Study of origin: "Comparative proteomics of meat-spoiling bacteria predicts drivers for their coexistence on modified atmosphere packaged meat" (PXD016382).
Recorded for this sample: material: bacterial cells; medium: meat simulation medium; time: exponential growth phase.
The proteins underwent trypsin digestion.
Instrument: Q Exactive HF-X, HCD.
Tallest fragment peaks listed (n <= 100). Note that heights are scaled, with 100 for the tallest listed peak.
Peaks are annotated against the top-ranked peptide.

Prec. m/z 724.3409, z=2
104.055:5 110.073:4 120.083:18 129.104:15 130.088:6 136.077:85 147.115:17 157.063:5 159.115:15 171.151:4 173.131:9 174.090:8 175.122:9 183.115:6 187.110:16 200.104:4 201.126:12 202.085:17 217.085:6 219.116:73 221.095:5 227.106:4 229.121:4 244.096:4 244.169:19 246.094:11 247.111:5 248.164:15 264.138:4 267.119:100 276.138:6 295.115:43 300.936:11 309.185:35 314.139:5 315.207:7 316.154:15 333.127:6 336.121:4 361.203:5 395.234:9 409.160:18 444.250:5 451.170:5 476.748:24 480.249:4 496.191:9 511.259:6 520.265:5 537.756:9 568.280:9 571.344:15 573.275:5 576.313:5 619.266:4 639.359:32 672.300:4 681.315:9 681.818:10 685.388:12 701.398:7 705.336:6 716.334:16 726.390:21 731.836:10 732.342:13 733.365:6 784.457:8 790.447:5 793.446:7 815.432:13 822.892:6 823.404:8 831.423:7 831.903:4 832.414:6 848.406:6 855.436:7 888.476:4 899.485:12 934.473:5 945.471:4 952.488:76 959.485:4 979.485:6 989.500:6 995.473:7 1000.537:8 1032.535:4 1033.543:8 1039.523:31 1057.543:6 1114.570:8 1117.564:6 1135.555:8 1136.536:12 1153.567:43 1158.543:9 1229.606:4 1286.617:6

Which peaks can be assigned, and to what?
147.115 = y(1) +K | 248.164 = y(2) +T | 395.234 = y(3) +F | 639.359 = y(5) +PF | 726.390 = y(6) +S | 855.436 = y(7) +E | 952.488 = y(8) +P | 476.748 = y(8)(2+) | 1039.523 = y(9) +S | 520.265 = y(9)(2+) | 1153.567 = y(10) +N | 295.115 = b(2) +YM | 409.160 = b(3) +N | 496.191 = b(4) +S | 129.104 = y(1)-H2O | 130.088 = y(1)-NH3 | 934.473 = y(8)-H2O | 511.259 = y(9)-H2O(2+) | 1135.555 = y(10)-H2O | 1136.536 = y(10)-NH3 | 568.280 = y(10)-H2O(2+) | 267.119 = a(2) | 174.090 = int(NS-CO) | 202.085 = int(NS) | 217.085 = int(ES) | 227.106 = int(PE) | 246.094 = int(MN) | 314.139 = int(SPE) | 333.127 = int(MNS) | 705.336 = int(PESPFF) | 104.055 = imm(M) | 120.083 = imm(F) | 136.077 = imm(Y)

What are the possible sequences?
YMNSPESPFFTK (prob. 99%)
Further peaks fit a co-eluting peptide: TQDHHIVQDATDTLSLSDVNGSIEAPK (4+, m/z 723.62): 244.169 = y(2) | 315.207 = y(3) | 444.250 = y(4) | 619.266 = b(5) | 815.432 = y(8) | 831.423 = b(7) | 959.485 = b(8)